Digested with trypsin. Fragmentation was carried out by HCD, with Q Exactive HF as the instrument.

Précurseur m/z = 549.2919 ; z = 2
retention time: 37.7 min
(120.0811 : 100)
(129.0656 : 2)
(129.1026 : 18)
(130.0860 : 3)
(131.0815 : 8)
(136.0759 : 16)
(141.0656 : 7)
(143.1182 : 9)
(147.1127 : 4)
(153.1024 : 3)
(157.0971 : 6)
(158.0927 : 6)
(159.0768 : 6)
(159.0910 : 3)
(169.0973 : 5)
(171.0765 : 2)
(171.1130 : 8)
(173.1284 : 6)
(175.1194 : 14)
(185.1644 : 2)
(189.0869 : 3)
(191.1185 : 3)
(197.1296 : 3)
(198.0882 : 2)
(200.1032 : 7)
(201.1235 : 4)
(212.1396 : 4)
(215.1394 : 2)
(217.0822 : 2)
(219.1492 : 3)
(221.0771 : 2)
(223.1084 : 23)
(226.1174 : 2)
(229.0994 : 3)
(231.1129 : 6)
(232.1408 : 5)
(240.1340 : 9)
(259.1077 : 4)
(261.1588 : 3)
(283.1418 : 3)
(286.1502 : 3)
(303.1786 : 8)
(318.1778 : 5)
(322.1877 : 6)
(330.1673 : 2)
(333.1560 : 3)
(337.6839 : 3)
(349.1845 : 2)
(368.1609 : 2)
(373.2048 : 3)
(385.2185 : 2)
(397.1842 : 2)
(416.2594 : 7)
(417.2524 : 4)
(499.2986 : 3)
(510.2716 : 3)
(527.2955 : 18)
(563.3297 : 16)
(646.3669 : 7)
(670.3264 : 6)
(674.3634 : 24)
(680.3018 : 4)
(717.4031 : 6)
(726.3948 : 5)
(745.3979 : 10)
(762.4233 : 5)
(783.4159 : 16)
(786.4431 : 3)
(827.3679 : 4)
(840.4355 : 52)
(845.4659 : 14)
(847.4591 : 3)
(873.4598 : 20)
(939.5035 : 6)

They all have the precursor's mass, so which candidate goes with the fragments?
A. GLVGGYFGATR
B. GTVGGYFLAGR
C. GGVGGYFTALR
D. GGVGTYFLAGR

Answer: B

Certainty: 99%
Annotated peaks: Imm-F at 120.0811, internal AG at 129.0656, internal VG-CO at 129.1026, a(2) at 131.0815, Imm-Y at 136.0759, b(2)-H2O at 141.0656, internal VG at 157.0971, y(1)-NH3 at 158.0927, b(2) at 159.0768, internal TV-CO at 173.1284, y(1) at 175.1194, internal TV at 201.1235, y(2) at 232.1408, b(3)-H2O at 240.1340, internal FL at 261.1588, y(3)-NH3 at 286.1502, y(3) at 303.1786, internal GYF at 368.1609, y(4) at 416.2594, y(5) at 563.3297, y(6) at 726.3948, y(7) at 783.4159, y(8) at 840.4355, y(9) at 939.5035